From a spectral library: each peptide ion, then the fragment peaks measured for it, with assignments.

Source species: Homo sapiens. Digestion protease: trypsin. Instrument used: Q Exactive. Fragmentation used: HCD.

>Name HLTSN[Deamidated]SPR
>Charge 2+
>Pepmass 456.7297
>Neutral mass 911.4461
         Ion m/z    Rel. Int. (%)       assignment
==================================================
          68.325                5
          70.066               14            Imm-P
          72.081                3
          73.590                2
          74.061                2            Imm-T
          84.045                3
          84.081                3
          86.097                3          Imm-L/I
          96.960                3
         110.071              100            Imm-H
         127.086                2
         129.102                7
         138.066                8
         172.883                2
         175.119               13               y1
         178.134                3
         206.128                2
         223.133                2
         223.155               85               a2
         251.124                4
         251.150               83               b2
         255.144                9           y2-NH3
         272.172                9               y2
         290.160                3
         337.675                3
         352.197                2               b3
         359.160                3
         359.203               59               y3
         359.247                2
         439.208                2
         447.724               18 precursor-H2O 2+
         474.227                7               y4
         551.791                2
         552.292                2
         554.254                6               b5
         561.260               11               y5
         644.299                5           y6-H2O
         662.308               65               y6
         757.376                2           y7-H2O
         775.390               24               y7
ID confidence: 99%